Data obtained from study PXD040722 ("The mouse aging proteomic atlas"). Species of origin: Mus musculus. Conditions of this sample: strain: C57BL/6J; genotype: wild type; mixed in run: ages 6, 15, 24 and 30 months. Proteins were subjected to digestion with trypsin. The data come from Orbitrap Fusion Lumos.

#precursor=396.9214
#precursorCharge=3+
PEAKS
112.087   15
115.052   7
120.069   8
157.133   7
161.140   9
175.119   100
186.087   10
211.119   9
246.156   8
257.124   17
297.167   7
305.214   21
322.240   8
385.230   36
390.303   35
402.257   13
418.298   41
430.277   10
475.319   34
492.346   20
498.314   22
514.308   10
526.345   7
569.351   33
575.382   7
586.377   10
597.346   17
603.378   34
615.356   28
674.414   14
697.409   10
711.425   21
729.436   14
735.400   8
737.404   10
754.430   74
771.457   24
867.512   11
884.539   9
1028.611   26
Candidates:
#1 [+304.2071]-IGQAIARR (confidence 99%)
PTMs: a TMTpro tag on the N-terminus; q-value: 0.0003; Protein match: Glyoxylate reductase/hydroxypyruvate reductase (Grhpr, Q91Z53); Order not fixed by the main ion series: A6-R7
Assignments: 175.119 (y1); 754.430 (y7-NH3); 418.298 (b1); 385.230 (y3-NH3); 390.303 (a1); 475.319 (b2); 603.378 (b3); 569.351 (y5-NH3); 771.457 (y7); 498.314 (y4-NH3); 305.214 (cleaved tag); 257.124 (internal-GQA); 112.087 (imm(R-NH3)); 674.414 (b4); 402.257 (y3); 586.377 (y5); 697.409 (y6-NH3); 186.087 (internal-GQ); 575.382 (a3)